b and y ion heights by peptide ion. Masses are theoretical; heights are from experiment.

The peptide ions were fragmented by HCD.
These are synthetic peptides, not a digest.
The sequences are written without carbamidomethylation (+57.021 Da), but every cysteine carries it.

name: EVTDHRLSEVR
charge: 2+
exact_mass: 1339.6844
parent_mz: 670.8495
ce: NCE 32
peakList:
  448.757: 10000  # y7^2
  274.187: 4033  # y2
  1067.512: 1910  # b9
  175.119: 1448  # y1
  606.328: 924  # y10^2
  603.346: 469  # y5
  1166.580: 366  # b10
  506.270: 306  # y8^2
  490.262: 217  # y4
  938.469: 187  # b8
  556.794: 183  # y9^2
  229.118: 155  # b2
  738.353: 130  # b6
  534.259: 127  # b9^2
  380.227: 122  # y6^2
  583.794: 105  # b10^2
  469.738: 78  # b8^2
  759.447: 73  # y6
  403.230: 72  # y3
  896.506: 66  # y7

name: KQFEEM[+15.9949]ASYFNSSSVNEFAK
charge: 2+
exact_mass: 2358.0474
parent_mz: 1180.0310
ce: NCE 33
peakList:
  608.304: 10000  # y5
  365.218: 7524  # y3
  1082.511: 7456  # y10
  1229.580: 7329  # y11
  1479.675: 6201  # y13
  968.468: 6167  # y9
  218.150: 5269  # y2
  881.436: 4475  # y8
  794.404: 4382  # y7
  494.261: 4106  # y4
  662.314: 4019  # b5
  1392.643: 3872  # y12
  880.387: 3413  # b7
  1130.482: 3394  # b9
  1550.712: 3328  # y14
  533.272: 3113  # b4
  809.350: 2988  # b6
  707.372: 2915  # y6
  147.113: 2659  # y1
  967.419: 2520  # b8
  257.161: 2413  # b2
  404.229: 2200  # b3
  1277.551: 2067  # b10
  997.925: 1964  # b17^2
  739.816: 985  # b12^2

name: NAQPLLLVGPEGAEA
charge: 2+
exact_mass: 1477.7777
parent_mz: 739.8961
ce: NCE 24
peakList:
  630.273: 10000  # y7
  842.425: 6860  # y9
  637.367: 4807  # b6
  849.519: 4285  # b8
  729.341: 2551  # y8
  314.146: 2515  # b3
  750.451: 2023  # b7
  1165.646: 1710  # y12
  573.251: 1096  # y6
  524.283: 935  # b5
  1260.695: 867  # b13
  955.509: 681  # y10
  219.098: 558  # y2
  906.541: 463  # b9
  186.087: 237  # b2
  347.156: 190  # y4
  1132.636: 188  # b11
  411.199: 179  # b4
  290.135: 77  # y3
  1189.658: 60  # b12

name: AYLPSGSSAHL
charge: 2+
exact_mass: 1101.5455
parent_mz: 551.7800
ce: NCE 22
peakList:
  755.368: 10000  # y8
  378.188: 5605  # y8^2
  235.108: 4932  # b2
  434.730: 3271  # y9^2
  348.192: 2939  # b3
  868.452: 883  # y9
  658.315: 370  # y7
  571.283: 220  # y6
  514.262: 80  # y5
  445.245: 64  # b4
  427.230: 51  # y4
  532.277: 50  # b5
  269.161: 48  # y2
  516.261: 42  # y10^2
  132.102: 14  # y1

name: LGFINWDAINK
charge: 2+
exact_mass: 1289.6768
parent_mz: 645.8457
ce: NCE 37
peakList:
  261.156: 10000  # y2
  318.181: 6782  # b3
  445.277: 4612  # y4
  860.426: 4575  # y7
  560.304: 3579  # y5
  374.240: 2996  # y3
  171.113: 2881  # b2
  746.383: 2683  # y6
  147.113: 1648  # y1
  973.510: 1423  # y8
  1177.600: 804  # y10
  1120.579: 239  # y9
  431.265: 222  # b4
  545.308: 161  # b5
  917.452: 127  # b8
  731.388: 122  # b6
  430.717: 76  # y7^2
  846.414: 54  # b7
  373.695: 32  # y6^2

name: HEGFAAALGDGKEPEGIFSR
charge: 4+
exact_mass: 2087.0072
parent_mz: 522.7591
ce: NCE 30
peakList:
  646.318: 10000  # y12^2
  684.310: 7749  # b7
  805.420: 4719  # y7
  613.273: 4482  # b6
  522.303: 3420  # y4
  542.236: 2170  # b5
  409.219: 2018  # y3
  560.293: 1924  # y10^2
  702.859: 1802  # y13^2
  934.463: 1554  # y8
  579.325: 1445  # y5
  617.807: 1329  # y11^2
  342.659: 1234  # b7^2
  307.140: 756  # b6^2
  175.119: 679  # y1
  738.378: 665  # y14^2
  783.863: 520  # b16^2
  267.109: 483  # b2
  531.783: 372  # y9^2
  471.199: 334  # b4
  797.394: 323  # b8
  262.151: 302  # y2
  468.909: 282  # y13^3
  271.622: 234  # b5^2
  403.214: 223  # y7^2

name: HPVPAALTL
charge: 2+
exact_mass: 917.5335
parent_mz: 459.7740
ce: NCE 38
peakList:
  573.314: 10000  # b6
  235.119: 9805  # b2
  233.150: 8774  # y2
  334.187: 8105  # b3
  132.102: 6289  # y1
  502.277: 3613  # b5
  686.398: 2664  # b7
  431.240: 359  # b4
  787.446: 229  # b8
  216.124: 226  # b4^2
  394.227: 218  # b8^2
  287.161: 82  # b6^2